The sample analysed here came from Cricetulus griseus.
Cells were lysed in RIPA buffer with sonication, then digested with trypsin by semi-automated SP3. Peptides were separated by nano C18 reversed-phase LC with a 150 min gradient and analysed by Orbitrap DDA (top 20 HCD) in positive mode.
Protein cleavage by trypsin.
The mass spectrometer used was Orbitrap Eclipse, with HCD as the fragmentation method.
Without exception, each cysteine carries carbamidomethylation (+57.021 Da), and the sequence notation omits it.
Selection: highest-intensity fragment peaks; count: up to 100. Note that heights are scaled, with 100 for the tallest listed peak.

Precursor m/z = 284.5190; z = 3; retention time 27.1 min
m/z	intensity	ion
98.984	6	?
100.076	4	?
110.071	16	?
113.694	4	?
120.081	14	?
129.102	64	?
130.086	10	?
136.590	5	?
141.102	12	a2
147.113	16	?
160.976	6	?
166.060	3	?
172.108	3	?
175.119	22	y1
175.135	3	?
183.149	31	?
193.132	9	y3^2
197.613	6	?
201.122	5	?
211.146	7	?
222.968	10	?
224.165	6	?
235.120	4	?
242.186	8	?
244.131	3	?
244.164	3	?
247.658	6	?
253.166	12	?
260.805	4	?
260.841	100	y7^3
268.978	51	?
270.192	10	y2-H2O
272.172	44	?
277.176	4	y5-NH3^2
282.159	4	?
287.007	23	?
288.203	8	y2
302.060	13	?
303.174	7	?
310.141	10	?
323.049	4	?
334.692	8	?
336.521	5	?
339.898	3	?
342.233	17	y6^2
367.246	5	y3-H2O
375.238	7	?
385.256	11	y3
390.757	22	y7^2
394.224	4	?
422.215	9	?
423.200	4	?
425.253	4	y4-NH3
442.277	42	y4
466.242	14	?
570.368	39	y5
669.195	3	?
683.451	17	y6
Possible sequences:
1. APLKGPLR	0.99
PTMs: none | Monoisotopic mass: 850.5389 Da | Share of listed intensity explained: 41% | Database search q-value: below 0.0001 | Source protein: Protein MAK16 homolog (Mak16, G3H056) | Residues: 268-275 | Observed mass: 850.535 Da | Order not shown by the fragments: none